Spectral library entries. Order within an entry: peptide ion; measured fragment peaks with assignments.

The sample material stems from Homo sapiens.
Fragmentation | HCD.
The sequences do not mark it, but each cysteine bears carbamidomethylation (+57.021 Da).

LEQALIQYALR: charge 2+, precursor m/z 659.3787
129.07 ... 34
136.08 ... 34 imm Y
154.10 ... 71
155.08 ... 96
157.13 ... 34 AL-CO internal
158.09 ... 68 y1-NH3
172.11 ... 64 QA-CO internal
175.12 ... 251 y1
182.09 ... 181
185.13 ... 86 AL internal
197.13 ... 40
199.18 ... 74
200.10 ... 154 QA internal
215.12 ... 27
215.14 ... 570 a2
240.10 ... 227 EQ-H2O internal
242.15 ... 86 IQ internal
243.13 ... 319 b2
253.19 ... 25
258.11 ... 69 EQ internal
271.18 ... 73 y2-NH3
284.01 ... 41
288.20 ... 168 y2
295.18 ... 91
296.16 ... 97
298.21 ... 29 ALI internal
311.13 ... 274 EQA-H2O internal
313.19 ... 150 QAL internal
315.04 ... 102
316.68 ... 30
329.14 ... 75 EQA internal
342.21 ... 30 y3-NH3
357.14 ... 91
359.24 ... 208 y3
363.17 ... 52 QYA internal
371.19 ... 270 b3
381.25 ... 108
396.22 ... 39
397.21 ... 34
405.21 ... 25 IQY internal
408.26 ... 27
409.24 ... 73
414.23 ... 25 a4
424.22 ... 74 b4-H2O
439.25 ... 32
442.23 ... 147 b4
476.25 ... 27 IQYA internal
505.28 ... 31 y4-NH3
510.30 ... 66
522.30 ... 489 y4
529.31 ... 295
537.30 ... 65 b5-H2O
572.31 ... 32
632.35 ... 116
633.34 ... 184 y5-NH3
650.36 ... 888 y5
763.45 ... 999 y6
876.53 ... 690 y7
876.69 ... 33
947.57 ... 624 y8
1057.62 ... 39
1058.61 ... 65 y9-NH3
1075.63 ... 241 y9
1077.62 ... 26
Conf.: 99%